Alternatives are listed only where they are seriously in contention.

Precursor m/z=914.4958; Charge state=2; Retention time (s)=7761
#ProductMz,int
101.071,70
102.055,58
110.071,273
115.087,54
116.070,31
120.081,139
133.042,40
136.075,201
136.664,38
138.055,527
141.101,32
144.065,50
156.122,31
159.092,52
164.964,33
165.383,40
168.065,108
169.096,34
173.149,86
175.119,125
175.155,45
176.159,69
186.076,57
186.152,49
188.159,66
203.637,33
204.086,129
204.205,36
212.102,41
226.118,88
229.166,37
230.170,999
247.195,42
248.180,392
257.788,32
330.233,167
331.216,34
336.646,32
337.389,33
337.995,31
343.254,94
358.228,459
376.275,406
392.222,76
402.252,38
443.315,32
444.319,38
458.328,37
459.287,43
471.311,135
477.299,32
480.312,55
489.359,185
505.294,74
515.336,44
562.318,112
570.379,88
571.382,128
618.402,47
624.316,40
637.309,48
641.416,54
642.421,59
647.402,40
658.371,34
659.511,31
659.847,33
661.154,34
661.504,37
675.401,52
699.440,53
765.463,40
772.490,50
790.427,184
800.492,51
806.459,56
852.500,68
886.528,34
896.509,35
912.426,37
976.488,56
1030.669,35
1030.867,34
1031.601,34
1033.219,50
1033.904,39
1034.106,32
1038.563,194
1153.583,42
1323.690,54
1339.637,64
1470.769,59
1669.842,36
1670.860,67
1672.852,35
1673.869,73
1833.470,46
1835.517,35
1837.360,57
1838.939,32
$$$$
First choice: (+229.16)-QFGIDGESFELK(+229.16)
Confidence: almost certain, 99%
Alternatives: none close
Modified residues: a TMT 6/10/11-plex tag on the N-terminus and a TMT 6/10/11-plex tag on K12; Monoisotopic mass: 1826.9820 Da; Matched intensity: 42%; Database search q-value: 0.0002; Organism: Mus musculus
Annotated peaks: 376.275 y1 | 489.359 y2 | 618.402 y3 | 765.463 y4 | 852.500 y5 | 1038.563 y7 | 1153.583 y8 | 1323.690 y10 | 1470.769 y11 | 358.228 b1 | 505.294 b2 | 562.318 b3 | 675.401 b4 | 790.427 b5 | 976.488 b7 | 1339.637 b10 | 658.371 b4-NH3 | 330.233 a1 | 477.299 a2 | 647.402 a4 | 101.071 imm Q | 102.055 imm E | 120.081 imm F | 230.170 tag ion

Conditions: The biological source of the sample is Mus musculus. Sample details: material: primary lung fibroblasts; tmt channels: control, hypoosmotic, hyperosmotic, low temperature, high temperature (duplicates) mixed in one run. Enzyme used for proteolysis: trypsin. The instrument in this experiment was Q Exactive; ions were fragmented by HCD.